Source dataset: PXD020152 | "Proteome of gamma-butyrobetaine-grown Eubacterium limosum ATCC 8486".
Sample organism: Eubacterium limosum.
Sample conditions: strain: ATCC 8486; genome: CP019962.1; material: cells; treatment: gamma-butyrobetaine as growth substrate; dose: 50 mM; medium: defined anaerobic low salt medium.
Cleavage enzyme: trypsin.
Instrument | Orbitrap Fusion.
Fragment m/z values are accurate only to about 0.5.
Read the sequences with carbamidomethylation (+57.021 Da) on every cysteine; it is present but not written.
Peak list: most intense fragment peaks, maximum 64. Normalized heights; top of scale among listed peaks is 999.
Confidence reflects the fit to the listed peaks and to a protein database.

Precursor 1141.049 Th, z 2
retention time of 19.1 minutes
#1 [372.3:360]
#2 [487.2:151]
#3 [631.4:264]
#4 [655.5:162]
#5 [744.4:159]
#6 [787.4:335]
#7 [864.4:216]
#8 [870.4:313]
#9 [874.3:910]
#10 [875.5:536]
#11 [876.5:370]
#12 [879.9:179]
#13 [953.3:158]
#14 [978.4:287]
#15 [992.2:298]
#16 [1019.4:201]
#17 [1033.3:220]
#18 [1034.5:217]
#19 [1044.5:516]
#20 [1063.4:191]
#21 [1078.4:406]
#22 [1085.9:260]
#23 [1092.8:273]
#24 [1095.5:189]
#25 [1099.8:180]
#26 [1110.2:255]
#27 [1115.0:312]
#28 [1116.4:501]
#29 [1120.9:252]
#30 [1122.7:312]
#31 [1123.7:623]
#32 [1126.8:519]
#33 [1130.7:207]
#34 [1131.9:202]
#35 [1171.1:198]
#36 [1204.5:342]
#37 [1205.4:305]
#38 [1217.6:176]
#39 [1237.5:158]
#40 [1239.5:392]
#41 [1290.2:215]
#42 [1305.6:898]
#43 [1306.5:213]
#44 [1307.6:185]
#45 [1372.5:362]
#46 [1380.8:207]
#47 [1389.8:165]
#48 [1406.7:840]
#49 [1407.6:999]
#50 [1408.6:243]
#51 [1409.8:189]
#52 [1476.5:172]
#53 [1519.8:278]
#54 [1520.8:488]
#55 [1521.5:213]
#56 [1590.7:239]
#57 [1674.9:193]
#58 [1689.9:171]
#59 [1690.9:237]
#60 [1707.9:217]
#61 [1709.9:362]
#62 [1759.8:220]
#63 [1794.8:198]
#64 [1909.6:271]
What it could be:
#1 MITDMGLLTTCGLSNVSN[+0.9840]GAPK	95%
Modifications: deamidation on N18
Molecular formula: C94H161N25O34S3
Calculated mass: 2280.0800 Da
Intensity explained: 40%
Protein: Carbon monoxide dehydrogenase (acsE, A0A0U3EME7)
Observed mass: 2280.083 Da
Fragment assignments:
#1 [372.3:360] <y4>
#2 [487.2:151] <y5>
#3 [631.4:264] <b6-H2O>
#4 [655.5:162] <n/a>
#5 [744.4:159] <b7-H2O>
#6 [787.4:335] <y8>
#7 [864.4:216] <n/a>
#8 [870.4:313] <n/a>
#9 [874.3:910] <y9>
#10 [875.5:536] <n/a>
#11 [876.5:370] <n/a>
#12 [879.9:179] <n/a>
#13 [953.3:158] <n/a>
#14 [978.4:287] <n/a>
#15 [992.2:298] <n/a>
#16 [1019.4:201] <n/a>
#17 [1033.3:220] <n/a>
#18 [1034.5:217] <n/a>
#19 [1044.5:516] <y11>
#20 [1063.4:191] <n/a>
#21 [1078.4:406] <n/a>
#22 [1085.9:260] <n/a>
#23 [1092.8:273] <n/a>
#24 [1095.5:189] <n/a>
#25 [1099.8:180] <n/a>
#26 [1110.2:255] <n/a>
#27 [1115.0:312] <n/a>
#28 [1116.4:501] <n/a>
#29 [1120.9:252] <n/a>
#30 [1122.7:312] <n/a>
#31 [1123.7:623] <n/a>
#32 [1126.8:519] <n/a>
#33 [1130.7:207] <n/a>
#34 [1131.9:202] <n/a>
#35 [1171.1:198] <n/a>
#36 [1204.5:342] <y12>
#37 [1205.4:305] <y12 iso1>
#38 [1217.6:176] <n/a>
#39 [1237.5:158] <b11>
#40 [1239.5:392] <n/a>
#41 [1290.2:215] <n/a>
#42 [1305.6:898] <y13>
#43 [1306.5:213] <y13 iso1>
#44 [1307.6:185] <n/a>
#45 [1372.5:362] <n/a>
#46 [1380.8:207] <n/a>
#47 [1389.8:165] <n/a>
#48 [1406.7:840] <y14>
#49 [1407.6:999] <b13>
#50 [1408.6:243] <b13 iso1>
#51 [1409.8:189] <n/a>
#52 [1476.5:172] <n/a>
#53 [1519.8:278] <y15>
#54 [1520.8:488] <n/a>
#55 [1521.5:213] <n/a>
#56 [1590.7:239] <b15-H2O>
#57 [1674.9:193] <n/a>
#58 [1689.9:171] <y17>
#59 [1690.9:237] <b16-NH3>
#60 [1707.9:217] <b16>
#61 [1709.9:362] <n/a>
#62 [1759.8:220] <n/a>
#63 [1794.8:198] <b17>
#64 [1909.6:271] <n/a>